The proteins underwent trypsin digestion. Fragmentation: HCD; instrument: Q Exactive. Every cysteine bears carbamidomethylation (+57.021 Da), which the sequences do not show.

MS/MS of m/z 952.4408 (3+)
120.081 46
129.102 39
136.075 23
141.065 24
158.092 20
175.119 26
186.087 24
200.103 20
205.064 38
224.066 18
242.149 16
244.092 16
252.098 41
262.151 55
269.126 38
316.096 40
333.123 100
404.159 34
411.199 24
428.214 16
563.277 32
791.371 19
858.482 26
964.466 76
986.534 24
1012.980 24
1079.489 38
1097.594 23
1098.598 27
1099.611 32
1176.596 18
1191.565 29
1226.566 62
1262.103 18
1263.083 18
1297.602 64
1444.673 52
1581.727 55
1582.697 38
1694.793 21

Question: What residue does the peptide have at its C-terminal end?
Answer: The residue is arginine (R).

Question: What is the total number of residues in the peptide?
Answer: Length: 26 residues.

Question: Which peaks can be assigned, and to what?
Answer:
175.119: y1 +R
262.151: y2 +S
563.277: y5 +TAE
964.466: y9
1079.489: y10 +D
1226.566: y11 +F
1297.602: y12 +A
1444.673: y13 +F
1581.727: y14 +H
791.371: y14(2+)
1694.793: y15 +I
1012.980: y18(2+) +AQM
1262.103: y23(2+)
205.064: b2 +M(+15.99)G
333.123: b3 +Q
404.159: b4 +A
158.092: y1-NH3
141.065: b2-CH4SO
269.126: b3-CH4SO
316.096: b3-NH3
411.199: b5-CH4SO
186.087: int. GQ
200.103: int. QA
244.092: int. NE
428.214: int. ANEL
120.081: imm. F

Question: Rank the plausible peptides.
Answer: M(+15.99)GQAANELAQMIHFAFDSSNLTAESR 99%